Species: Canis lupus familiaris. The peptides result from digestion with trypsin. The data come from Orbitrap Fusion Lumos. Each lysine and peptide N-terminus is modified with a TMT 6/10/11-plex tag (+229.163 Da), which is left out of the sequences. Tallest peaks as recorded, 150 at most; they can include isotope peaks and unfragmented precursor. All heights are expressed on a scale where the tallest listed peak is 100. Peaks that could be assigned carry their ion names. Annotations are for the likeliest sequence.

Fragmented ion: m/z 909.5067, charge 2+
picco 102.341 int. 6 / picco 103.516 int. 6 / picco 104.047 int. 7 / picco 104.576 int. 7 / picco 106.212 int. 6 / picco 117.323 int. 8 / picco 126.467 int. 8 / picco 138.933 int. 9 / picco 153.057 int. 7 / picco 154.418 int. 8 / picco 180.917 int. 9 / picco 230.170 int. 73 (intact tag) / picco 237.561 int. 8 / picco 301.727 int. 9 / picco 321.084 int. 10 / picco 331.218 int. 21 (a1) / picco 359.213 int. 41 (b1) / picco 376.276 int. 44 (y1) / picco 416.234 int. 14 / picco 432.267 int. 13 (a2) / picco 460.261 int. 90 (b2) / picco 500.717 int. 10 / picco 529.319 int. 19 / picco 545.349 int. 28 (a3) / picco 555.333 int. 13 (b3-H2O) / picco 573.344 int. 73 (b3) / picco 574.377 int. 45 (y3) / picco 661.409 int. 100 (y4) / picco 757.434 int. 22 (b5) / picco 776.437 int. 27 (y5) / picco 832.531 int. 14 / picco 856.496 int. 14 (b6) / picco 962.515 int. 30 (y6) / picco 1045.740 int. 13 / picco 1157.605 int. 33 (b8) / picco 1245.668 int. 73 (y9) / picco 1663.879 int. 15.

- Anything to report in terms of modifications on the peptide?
  Negative.

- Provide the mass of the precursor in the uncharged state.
  Subtract 1.00728 from the m/z and multiply the result by 2: 1816.999 Da.

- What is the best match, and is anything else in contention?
  ETLPSVWDSPTK
Posterior probability: 99%

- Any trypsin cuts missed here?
  Count: 0.

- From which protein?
  Dolichyl-phosphate beta-glucosyltransferase (ALG5, A0A8C0S4S5), residues 54 to 65.

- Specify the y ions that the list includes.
  y1, y3, y4, y5, y6 and y9.